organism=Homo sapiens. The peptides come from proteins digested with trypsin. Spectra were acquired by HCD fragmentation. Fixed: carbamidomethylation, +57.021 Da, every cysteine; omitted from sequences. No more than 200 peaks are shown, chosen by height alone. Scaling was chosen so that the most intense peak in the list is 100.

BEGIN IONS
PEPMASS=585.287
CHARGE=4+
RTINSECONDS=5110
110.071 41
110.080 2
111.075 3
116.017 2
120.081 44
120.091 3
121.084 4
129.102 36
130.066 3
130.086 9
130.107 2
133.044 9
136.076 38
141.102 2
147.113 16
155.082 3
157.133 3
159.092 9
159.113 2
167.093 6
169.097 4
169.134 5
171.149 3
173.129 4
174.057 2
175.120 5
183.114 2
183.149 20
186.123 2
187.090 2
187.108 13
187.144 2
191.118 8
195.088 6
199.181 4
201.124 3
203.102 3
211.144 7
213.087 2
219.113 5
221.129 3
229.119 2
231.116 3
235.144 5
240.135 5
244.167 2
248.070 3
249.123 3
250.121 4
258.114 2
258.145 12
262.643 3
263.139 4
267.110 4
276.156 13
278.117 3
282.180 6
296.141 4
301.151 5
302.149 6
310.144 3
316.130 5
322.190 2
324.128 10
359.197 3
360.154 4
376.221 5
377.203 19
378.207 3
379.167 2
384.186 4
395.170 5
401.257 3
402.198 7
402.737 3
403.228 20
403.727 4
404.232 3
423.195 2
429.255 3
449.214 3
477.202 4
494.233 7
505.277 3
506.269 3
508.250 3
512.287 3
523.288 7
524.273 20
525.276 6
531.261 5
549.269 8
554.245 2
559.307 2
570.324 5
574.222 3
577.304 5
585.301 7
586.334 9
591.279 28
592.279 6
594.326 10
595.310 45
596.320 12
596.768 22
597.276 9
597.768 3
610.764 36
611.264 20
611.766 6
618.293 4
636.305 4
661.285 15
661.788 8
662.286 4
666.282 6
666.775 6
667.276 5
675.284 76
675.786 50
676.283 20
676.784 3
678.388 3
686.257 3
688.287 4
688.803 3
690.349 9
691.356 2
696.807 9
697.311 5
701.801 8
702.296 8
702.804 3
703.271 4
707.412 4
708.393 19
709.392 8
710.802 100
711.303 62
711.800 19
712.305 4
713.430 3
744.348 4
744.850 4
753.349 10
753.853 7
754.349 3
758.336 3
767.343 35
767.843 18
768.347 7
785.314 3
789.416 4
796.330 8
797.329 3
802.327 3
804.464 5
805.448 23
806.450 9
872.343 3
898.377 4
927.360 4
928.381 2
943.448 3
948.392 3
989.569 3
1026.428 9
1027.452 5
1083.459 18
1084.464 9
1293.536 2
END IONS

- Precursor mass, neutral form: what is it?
  2337.119 Da. Working: subtract the proton mass 1.00728 from the m/z, then multiply by 4.

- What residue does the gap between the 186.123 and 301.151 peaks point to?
  The spacing comes out at 115.028. That corresponds to aspartate (D), residue mass 115.027.

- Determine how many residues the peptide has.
  Length: 21 residues.

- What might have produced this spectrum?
  KGDTFSCMVGHEALPLAFTQ[+0.9840]K - 0.99

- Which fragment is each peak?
  147.113  y1 +K
276.156  y2 +Q[+0.9840]
377.203  y3 +T
524.273  y4 +F
262.643  y4^2
595.310  y5 +A
708.393  y6 +L
805.448  y7 +P
403.228  y7^2
989.569  y9 +AL
186.123  b2 +KG
301.151  b3 +D
402.198  b4 +T
549.269  b5 +F
636.305  b6 +S
796.330  b7 +C
927.360  b8 +M
1026.428  b9 +V
1083.459  b10 +G
610.764  b11^2 +H
675.284  b12^2 +E
710.802  b13^2 +A
767.343  b14^2 +L
129.102  y1-18
130.086  y1-17
258.145  y2-18
130.066  y2-17^2
359.197  y3-18
506.269  y4-18
577.304  y5-18
169.097  b2-17
384.186  b4-18
531.261  b5-18
618.293  b6-18
310.144  b6-17^2
666.282  b12-18^2
666.775  b12-17^2
701.801  b13-18^2
758.336  b14-18^2
167.093  int(GH-28)
183.149  int(LP-28)
191.118  int(AF-28)
195.088  int(GH)
211.144  int(LP)
219.113  int(AF)
221.129  int(TF-28)
231.116  int(MV)
248.070  int(SC)
249.123  int(TF)
267.110  int(HE)
282.180  int(ALP)
395.170  int(GHEA)
110.071  Imm-H
120.081  Imm-F
133.044  Imm-C(cam)
111.075  Imm-H M+1
121.084  Imm-F M+1
130.107  y1-18 M+1
378.207  y3 M+1
403.727  y7^2 M+1
404.232  y7^2 M+2
525.276  y4 M+1
611.264  b11^2 M+1
611.766  b11^2 M+2
667.276  b12-17^2 M+1
675.786  b12^2 M+1
676.283  b12^2 M+2
676.784  b12^2 M+3
702.296  b13-18^2 M+1
702.804  b13-18^2 M+2
709.392  y6 M+1
711.303  b13^2 M+1
711.800  b13^2 M+2
712.305  b13^2 M+3
767.843  b14^2 M+1
768.347  b14^2 M+2
797.329  b7 M+1
806.450  y7 M+1
1084.464  b10 M+1

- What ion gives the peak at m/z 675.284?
  The ion at m/z 675.284 is b12^2, corresponding to the first 12 residues (KGDTFSCMVGHE), charge 2+.

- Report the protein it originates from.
  Immunoglobulin heavy constant alpha 1 (IGHA1, P01876), residues 307 to 327.